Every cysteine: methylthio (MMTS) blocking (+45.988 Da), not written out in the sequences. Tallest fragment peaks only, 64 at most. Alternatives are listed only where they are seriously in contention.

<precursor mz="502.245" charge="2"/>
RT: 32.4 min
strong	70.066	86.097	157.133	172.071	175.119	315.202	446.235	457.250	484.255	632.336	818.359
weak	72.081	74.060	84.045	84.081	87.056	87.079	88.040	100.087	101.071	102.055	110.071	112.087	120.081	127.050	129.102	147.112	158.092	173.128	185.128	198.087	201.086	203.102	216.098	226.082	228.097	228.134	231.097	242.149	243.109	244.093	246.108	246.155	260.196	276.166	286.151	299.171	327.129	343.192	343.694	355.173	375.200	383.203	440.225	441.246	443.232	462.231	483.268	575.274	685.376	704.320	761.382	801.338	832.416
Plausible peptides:
1. GNAEGLGETR (0.90)
Modifications: none
Monoisotopic mass: 1002.4730 Da
Cleavages seen: 6 of 9
Species: Saccharomyces cerevisiae
Neutral mass: 1002.475 Da
Order taken from the database: G1-N2, G5-L6, G7-E8
Fragment annotation: y1+ at 175.119, y2+ at 276.166, y4+ at 462.231, y6+ at 632.336, y7+ at 761.382, y8+ at 832.416, b2+ at 172.071, b3+ at 243.109, y1-NH3+ at 158.092, b3-NH3+ at 226.082, int GLG at 228.134, T immonium at 74.060, E-H2O immonium at 84.045, L/I immonium at 86.097, N immonium at 87.056, E immonium at 102.055, R-NH3 immonium at 112.087

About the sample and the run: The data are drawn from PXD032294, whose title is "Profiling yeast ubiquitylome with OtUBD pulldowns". Biological source: Saccharomyces cerevisiae. Recorded for this sample: material: whole cell lysate, affinity pulldown eluate; medium: YPD; time: mid-exponential phase. Enzyme used for proteolysis: trypsin. The instrument was Q Exactive.